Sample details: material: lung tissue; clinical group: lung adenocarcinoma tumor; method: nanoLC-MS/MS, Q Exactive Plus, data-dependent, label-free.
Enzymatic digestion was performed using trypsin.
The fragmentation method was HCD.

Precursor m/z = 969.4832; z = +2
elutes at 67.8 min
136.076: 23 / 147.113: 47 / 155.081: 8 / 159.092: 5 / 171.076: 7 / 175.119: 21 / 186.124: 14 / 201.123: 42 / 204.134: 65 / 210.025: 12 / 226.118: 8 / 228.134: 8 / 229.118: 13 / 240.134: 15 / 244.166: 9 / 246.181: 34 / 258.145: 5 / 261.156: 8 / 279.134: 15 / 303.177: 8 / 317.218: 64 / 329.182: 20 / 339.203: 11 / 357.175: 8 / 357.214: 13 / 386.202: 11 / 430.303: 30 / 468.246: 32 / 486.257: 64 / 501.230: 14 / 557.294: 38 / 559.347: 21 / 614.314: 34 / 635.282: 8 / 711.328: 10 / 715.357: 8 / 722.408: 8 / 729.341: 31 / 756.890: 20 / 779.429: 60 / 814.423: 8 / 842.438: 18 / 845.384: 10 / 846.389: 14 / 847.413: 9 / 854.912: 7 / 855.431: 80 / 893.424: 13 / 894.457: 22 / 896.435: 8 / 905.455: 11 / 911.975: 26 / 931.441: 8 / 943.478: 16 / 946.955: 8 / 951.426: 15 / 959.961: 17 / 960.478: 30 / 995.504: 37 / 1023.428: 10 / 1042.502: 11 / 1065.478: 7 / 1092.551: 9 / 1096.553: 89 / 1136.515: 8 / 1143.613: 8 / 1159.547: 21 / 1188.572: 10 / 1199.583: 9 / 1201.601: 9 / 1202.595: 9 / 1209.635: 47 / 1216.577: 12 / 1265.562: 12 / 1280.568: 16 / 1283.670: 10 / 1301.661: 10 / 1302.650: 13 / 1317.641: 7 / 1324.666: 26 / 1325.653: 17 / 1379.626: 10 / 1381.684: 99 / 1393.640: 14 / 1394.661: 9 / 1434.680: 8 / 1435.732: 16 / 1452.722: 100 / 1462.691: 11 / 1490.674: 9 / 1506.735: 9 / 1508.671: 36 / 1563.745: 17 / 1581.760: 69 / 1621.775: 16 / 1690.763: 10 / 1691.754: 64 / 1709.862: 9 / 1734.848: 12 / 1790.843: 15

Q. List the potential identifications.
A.
1. DIKEAGN[Deamidated]ITTDGYEILGK (almost certain)

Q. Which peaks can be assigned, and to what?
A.
- imm(Y), 136.076
- y1, 147.113
- y2-H2O, 186.124
- a2, 201.123
- y2, 204.134
- b2, 229.118
- KE-H2O internal, 240.134
- KE internal, 258.145
- y3, 317.218
- KEA internal, 329.182
- b3-H2O, 339.203
- AGN[Deamidated]I internal, 357.175
- b3, 357.214
- KEAG internal, 386.202
- y4, 430.303
- b4-H2O, 468.246
- b4, 486.257
- b5, 557.294
- y5, 559.347
- b6, 614.314
- b7-H2O, 711.328
- y6, 722.408
- b7, 729.341
- y7, 779.429
- y16^2+, 855.431
- y8, 894.457
- b17^2+, 896.435
- y17^2+, 911.975
- b9, 943.478
- precursor-H2O^2+, 960.478
- y9, 995.504
- y10, 1096.553
- b11, 1159.547
- a12, 1188.572
- y11, 1209.635
- b12, 1216.577
- y12, 1324.666
- b13, 1379.626
- y13, 1381.684
- y14, 1452.722
- b14-H2O, 1490.674
- b14, 1508.671
- y15-H2O, 1563.745
- y15, 1581.760
- y16, 1709.862
- b16, 1734.848

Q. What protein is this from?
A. Collagen alpha-1(XII) chain (COL12A1, Q99715), residues 2673 to 2690.